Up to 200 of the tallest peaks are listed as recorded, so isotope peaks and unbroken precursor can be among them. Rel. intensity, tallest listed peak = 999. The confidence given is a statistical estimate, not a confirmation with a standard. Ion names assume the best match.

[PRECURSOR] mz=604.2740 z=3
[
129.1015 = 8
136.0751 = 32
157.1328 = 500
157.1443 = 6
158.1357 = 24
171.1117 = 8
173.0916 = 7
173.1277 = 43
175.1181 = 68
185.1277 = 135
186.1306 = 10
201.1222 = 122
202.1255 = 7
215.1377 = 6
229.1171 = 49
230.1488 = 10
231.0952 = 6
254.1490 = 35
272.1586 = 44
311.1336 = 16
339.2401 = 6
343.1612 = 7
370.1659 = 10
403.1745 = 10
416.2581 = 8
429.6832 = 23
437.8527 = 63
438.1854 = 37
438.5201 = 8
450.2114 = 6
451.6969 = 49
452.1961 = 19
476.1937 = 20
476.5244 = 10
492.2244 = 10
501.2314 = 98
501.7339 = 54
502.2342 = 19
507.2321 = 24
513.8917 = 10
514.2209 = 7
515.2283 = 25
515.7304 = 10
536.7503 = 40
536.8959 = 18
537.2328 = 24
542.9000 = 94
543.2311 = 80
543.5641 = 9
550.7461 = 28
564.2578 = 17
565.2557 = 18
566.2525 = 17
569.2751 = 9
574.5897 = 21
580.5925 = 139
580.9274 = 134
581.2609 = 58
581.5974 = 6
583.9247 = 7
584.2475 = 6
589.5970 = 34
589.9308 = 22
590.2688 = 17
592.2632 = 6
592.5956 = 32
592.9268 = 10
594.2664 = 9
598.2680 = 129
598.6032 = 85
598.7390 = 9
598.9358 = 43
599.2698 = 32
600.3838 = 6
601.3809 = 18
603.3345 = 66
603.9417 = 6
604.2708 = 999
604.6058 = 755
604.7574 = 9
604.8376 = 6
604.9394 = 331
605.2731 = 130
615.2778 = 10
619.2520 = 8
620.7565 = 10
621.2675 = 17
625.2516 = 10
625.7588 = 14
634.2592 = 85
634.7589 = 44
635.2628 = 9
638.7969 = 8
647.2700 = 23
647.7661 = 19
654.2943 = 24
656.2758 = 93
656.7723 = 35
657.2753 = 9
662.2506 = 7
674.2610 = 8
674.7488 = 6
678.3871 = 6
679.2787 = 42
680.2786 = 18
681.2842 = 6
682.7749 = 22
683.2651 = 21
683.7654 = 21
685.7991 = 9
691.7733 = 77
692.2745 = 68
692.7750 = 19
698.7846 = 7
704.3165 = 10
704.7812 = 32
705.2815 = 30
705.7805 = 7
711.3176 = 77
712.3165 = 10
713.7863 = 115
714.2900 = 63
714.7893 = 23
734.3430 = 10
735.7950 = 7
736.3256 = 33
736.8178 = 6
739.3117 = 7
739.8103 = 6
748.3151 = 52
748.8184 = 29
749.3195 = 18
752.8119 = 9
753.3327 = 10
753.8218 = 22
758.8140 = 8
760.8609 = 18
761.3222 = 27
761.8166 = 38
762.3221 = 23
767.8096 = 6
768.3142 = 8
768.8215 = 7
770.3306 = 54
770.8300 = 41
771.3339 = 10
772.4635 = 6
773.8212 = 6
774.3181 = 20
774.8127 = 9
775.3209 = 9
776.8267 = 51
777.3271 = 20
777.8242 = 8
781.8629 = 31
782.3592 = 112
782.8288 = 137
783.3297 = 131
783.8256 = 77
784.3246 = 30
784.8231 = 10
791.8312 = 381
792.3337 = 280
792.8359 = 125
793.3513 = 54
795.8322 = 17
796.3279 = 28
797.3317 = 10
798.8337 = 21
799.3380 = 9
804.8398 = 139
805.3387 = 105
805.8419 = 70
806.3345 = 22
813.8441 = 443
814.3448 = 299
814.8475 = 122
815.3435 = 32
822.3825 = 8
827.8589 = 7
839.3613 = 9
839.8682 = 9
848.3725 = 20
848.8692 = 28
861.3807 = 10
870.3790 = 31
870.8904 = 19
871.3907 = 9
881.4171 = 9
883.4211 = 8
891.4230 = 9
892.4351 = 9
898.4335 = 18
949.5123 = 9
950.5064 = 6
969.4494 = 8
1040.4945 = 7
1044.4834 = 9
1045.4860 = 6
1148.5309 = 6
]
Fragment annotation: none
Peptide call: no peptide assigned
Observed mass: 1809.800 Da

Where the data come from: Sample conditions: organism: Synechococcus; treatment: cyanophage infection. The proteins were cleaved with trypsin. Run on Q Exactive, fragmented with HCD.